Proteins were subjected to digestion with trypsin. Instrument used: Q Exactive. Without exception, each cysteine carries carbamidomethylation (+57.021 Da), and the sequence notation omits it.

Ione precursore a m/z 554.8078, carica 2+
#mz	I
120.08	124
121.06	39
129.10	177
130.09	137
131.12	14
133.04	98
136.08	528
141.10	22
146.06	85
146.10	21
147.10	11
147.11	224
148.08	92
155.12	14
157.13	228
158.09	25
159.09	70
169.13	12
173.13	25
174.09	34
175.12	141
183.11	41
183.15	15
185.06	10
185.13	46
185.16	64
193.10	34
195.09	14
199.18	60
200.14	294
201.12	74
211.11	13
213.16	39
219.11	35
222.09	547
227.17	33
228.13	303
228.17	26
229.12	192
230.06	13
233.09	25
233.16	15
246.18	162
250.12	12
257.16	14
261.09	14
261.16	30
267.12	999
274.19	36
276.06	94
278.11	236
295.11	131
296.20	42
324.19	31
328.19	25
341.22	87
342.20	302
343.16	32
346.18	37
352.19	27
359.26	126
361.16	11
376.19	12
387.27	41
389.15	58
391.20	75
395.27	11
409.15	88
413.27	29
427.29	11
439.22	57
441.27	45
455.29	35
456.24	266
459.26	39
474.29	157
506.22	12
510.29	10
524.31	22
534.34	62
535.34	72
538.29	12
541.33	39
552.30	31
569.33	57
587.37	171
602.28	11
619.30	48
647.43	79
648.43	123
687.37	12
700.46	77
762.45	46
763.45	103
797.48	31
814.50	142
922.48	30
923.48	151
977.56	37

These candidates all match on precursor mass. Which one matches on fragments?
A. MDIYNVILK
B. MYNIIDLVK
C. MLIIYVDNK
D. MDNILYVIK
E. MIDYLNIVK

Answer: B, MYNIIDLVK. Matched b and y ion counts: 2 for A, 10 for B, 4 for C, 3 for D and 4 for E.

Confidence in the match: 99%
Assigned peaks: y1 at 147.11; y2 at 246.18; y3 at 359.26; y4 at 474.29; y5 at 587.37; y6 at 700.46; y7 at 814.50; y8 at 977.56; b2 at 295.11; b3 at 409.15; y1-H2O at 129.10; y1-NH3 at 130.09; y2-H2O at 228.17; y7-NH3 at 797.48; a2 at 267.12; int. DLV at 328.19; int. NII at 341.22; int. IID at 342.20; int. YNI at 391.20; int. IDLV at 441.27; int. IIDL at 455.29; int. NIID at 456.24; immonium Y at 136.08
Likely also present: ALCDLFLVR/2 at m/z 553.80, with y1 at 175.12; b2 at 185.13; y2 at 274.19; y3 at 387.27; y4 at 534.34; y5 at 647.43; y6 at 762.45; y7 at 922.48